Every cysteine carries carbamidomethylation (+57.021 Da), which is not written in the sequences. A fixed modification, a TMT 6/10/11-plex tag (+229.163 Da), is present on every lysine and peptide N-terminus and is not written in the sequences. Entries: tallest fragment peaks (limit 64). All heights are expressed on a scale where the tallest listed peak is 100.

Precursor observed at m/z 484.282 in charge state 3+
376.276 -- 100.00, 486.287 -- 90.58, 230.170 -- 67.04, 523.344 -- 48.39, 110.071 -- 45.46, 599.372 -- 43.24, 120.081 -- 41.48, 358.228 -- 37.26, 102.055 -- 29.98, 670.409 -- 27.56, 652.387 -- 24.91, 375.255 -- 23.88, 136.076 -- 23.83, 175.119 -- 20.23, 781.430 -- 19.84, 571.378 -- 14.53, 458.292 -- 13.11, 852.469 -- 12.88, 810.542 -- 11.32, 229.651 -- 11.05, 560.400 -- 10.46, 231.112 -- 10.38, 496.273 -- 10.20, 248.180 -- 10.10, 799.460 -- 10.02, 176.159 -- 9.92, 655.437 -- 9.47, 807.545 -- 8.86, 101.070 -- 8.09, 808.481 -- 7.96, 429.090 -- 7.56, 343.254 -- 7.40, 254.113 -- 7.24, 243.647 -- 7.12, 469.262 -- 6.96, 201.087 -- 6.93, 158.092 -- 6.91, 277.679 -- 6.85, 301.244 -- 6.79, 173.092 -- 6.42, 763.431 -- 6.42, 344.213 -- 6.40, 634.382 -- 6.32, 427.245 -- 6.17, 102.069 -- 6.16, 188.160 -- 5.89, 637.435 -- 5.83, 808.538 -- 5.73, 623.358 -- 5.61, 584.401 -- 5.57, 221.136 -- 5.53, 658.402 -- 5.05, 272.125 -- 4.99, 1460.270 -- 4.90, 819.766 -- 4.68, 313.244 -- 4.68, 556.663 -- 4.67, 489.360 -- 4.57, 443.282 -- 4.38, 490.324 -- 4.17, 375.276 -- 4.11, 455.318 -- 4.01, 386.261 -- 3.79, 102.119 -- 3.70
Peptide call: QQIAEEFK [99%]
Modifications: only the fixed ones | Elemental formula: C60[13C]8H109N13[15N]2O19 | Matched intensity: 61% | Protein: Annexin A5 (Anxa5, P14668) | Protein positions: 49-56 | Residues whose order the peaks leave open: none
Assignments: 101.070 imm. Q | 102.055 imm. E | 120.081 imm. F | 173.092 int AE-CO | 201.087 int AE | 230.170 cleaved tag | 358.228 b1+ | 376.276 y1+ | 458.292 a2+ | 469.262 b2-NH3+ | 486.287 b2+ | 523.344 y2+ | 571.378 a3+ | 599.372 b3+ | 634.382 y3-H2O+ | 652.387 y3+ | 670.409 b4+ | 781.430 y4+ | 852.469 y5+

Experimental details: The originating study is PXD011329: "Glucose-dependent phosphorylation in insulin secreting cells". organism=Rattus norvegicus. Digestion: trypsin. MS instrument: LTQ Orbitrap Elite.